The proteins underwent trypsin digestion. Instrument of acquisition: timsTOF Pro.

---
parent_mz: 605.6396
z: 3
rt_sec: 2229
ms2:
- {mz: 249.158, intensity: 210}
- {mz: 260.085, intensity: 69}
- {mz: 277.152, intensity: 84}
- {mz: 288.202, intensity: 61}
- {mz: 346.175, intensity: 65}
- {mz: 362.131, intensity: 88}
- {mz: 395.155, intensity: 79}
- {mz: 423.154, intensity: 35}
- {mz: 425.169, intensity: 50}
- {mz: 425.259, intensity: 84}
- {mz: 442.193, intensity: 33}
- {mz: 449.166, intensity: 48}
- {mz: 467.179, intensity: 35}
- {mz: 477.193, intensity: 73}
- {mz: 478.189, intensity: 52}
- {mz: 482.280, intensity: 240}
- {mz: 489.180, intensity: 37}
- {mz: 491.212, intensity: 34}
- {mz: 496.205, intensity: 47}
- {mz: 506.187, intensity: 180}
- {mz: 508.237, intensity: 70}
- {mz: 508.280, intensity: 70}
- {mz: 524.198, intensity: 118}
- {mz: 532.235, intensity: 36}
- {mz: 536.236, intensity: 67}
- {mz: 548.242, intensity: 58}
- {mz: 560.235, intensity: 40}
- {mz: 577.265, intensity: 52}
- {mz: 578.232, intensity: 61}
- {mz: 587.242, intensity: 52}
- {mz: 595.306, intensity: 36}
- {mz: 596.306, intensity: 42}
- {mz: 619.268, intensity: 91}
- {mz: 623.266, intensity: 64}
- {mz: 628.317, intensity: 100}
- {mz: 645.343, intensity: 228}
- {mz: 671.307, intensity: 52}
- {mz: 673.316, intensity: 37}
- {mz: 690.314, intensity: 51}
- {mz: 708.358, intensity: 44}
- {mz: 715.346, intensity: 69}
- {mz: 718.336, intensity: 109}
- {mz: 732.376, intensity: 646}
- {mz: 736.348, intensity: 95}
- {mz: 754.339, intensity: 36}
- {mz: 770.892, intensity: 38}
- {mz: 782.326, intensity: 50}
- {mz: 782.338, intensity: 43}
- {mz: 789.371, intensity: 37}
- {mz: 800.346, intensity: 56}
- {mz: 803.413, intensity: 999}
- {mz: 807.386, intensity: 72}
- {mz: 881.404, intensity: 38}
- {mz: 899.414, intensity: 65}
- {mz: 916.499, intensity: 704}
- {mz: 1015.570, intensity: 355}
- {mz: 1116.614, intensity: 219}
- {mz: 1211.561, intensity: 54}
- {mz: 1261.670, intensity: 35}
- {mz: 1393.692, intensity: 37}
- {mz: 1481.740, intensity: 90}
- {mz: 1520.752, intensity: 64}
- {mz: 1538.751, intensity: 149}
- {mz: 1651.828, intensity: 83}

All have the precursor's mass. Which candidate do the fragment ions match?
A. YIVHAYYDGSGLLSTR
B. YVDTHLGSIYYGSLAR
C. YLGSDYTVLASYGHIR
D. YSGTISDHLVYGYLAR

C; YLGSDYTVLASYGHIR. Matching b and y ions: 3 for A, 1 for B, 17 for C and 1 for D.

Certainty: firm
Explained peaks:
288.20,y2 +IR
425.26,y3 +H
482.28,y4 +G
645.34,y5 +Y
732.38,y6 +S
803.41,y7 +A
916.50,y8 +L
1015.57,y9 +V
508.28,y9^2+
1116.61,y10 +T
1481.74,y13 +SDY
1538.75,y14 +G
1651.83,y15 +L
277.15,b2 +YL
536.24,b5 +GSD
800.35,b7 +YT
899.41,b8 +V
628.32,y5-NH3
715.35,y6-NH3
1261.67,y11-H2O
1520.75,y14-H2O
782.34,b7-H2O
881.40,b8-H2O
249.16,a2
508.24,a5
260.09,int. GSD
467.18,int. SDYT